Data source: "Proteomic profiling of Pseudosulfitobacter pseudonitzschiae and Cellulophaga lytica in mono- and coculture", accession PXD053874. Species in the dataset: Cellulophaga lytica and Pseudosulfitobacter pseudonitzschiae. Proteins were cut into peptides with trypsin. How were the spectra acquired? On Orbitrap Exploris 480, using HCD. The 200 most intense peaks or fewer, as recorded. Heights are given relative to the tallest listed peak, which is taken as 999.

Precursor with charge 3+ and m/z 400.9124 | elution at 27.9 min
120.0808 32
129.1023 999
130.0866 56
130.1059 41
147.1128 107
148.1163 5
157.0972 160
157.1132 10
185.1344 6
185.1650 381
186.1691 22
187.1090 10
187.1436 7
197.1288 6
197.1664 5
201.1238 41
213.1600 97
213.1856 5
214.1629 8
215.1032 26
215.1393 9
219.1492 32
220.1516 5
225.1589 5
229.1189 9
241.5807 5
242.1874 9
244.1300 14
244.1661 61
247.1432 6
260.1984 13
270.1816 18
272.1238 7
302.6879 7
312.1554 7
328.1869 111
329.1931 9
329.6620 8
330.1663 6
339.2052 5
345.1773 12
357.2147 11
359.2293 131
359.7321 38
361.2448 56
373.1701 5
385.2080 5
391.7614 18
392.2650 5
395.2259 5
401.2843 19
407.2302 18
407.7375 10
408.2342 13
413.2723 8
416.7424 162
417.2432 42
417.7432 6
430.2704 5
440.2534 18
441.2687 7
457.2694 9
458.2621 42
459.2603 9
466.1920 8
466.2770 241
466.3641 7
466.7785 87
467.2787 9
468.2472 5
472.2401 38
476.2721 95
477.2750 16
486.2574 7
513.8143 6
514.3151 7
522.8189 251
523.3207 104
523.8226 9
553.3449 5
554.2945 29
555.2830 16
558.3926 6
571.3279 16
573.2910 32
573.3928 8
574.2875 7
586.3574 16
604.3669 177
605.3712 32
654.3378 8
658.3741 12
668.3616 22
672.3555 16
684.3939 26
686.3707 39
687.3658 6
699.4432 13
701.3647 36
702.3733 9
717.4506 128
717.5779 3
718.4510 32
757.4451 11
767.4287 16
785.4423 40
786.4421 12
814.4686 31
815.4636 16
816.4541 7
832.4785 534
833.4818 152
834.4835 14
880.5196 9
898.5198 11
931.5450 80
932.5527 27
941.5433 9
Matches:
#1 GVLVDIKDTIK (confidence 99%)
Calculated mass: 1199.7125 Da; Backbone bonds with an ion: 9 of 10; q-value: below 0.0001; Species: Cellulophaga lytica; Residues whose order the peaks leave open: G1-V2
Peak identities: 129.1023 = a2 | 832.4785 = y7 | 185.1650 = int(VL-28) | 522.8189 = y9(2+) | 466.2770 = y8(2+) | 604.3669 = y5 | 416.7424 = y7(2+) | 157.0972 = b2 | 833.4818 = y7 isotope | 359.2293 = y6(2+) | 717.4506 = y6 | 328.1869 = int(LVD) | 147.1128 = y1 | 523.3207 = y9(2+) isotope | 213.1600 = int(VL) | 476.2721 = y4 | 466.7785 = y8(2+) isotope | 931.5450 = y8 | 361.2448 = y3 | 130.0866 = y1-17 | 458.2621 = y4-18 | 417.2432 = y7(2+) isotope | 201.1238 = int(DI-28) | 130.1059 = a2 isotope | 359.7321 = y6(2+) isotope | 472.2401 = int(DIKD) | 605.3712 = y5 isotope | 718.4510 = y6 isotope | 814.4686 = y7-18 | 932.5527 = y8 isotope | 215.1032 = int(VD) | 186.1691 = int(VL-28) isotope | 270.1816 = b3 | 477.2750 = y4 isotope | 586.3574 = y5-18 | 244.1300 = int(KD) | 834.4835 = y7 2nd isotope | 260.1984 = y2 | 699.4432 = y6-18 | 345.1773 = int(KDT) | 357.2147 = int(DIK) | 187.1090 = int(VD-28) | 407.7375 = y7-18(2+) | 457.2694 = y8-18(2+) | 329.1931 = int(LVD) isotope | 242.1874 = a3 | 215.1393 = int(TI) | 467.2787 = y8(2+) 2nd isotope | 229.1189 = int(DI) | 523.8226 = y9(2+) 2nd isotope | 214.1629 = int(VL) isotope | 312.1554 = int(DTI-18) | 441.2687 = int(LVDI) | 187.1436 = int(TI-28) | 514.3151 = y9-18(2+) isotope | 302.6879 = y5(2+) | 330.1663 = int(DTI) | 197.1288 = int(TI-18) | 513.8143 = y9-18(2+) | 417.7432 = y7(2+) 2nd isotope | 148.1163 = y1 isotope